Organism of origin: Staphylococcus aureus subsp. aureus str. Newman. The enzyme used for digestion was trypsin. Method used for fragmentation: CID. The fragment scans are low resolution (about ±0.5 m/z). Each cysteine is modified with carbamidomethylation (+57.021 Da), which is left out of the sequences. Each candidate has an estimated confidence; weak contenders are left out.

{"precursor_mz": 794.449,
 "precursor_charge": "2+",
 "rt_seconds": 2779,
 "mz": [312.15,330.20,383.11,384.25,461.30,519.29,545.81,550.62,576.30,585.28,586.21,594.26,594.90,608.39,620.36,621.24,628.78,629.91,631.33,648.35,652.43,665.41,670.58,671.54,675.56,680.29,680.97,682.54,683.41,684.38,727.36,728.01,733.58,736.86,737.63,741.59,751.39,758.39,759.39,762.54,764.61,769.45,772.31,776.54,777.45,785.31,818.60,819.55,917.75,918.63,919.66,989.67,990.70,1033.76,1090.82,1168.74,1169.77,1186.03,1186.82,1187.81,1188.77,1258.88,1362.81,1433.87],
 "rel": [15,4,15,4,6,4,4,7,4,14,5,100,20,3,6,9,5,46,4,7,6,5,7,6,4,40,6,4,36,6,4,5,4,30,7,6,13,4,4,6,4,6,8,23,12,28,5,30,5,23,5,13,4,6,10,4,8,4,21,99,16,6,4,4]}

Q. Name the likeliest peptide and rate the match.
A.
1. DLTAPTAVK(+8)PTTSAAK(+8) [very strong, 99%]

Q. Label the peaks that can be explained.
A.
683.41 → y7
819.55 → y8
918.63 → y9
989.67 → y10
1090.82 → y11
1187.81 → y12
594.26 → y12^2+
1258.88 → y13
629.91 → y13^2+
680.29 → y14^2+
736.86 → y15^2+
330.20 → b3
769.45 → b8
1362.81 → b14
1433.87 → b15
665.41 → y7-18
1169.77 → y12-18
312.15 → b3-18
383.11 → b4-18
652.43 → b7-18
751.39 → b8-18
1186.82 → b12-18
785.31 → precursor-18^2+
684.38 → y7 isotope
919.66 → y9 isotope
990.70 → y10 isotope
1188.77 → y12 isotope

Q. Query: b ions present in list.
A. b3, b8, b14 and b15.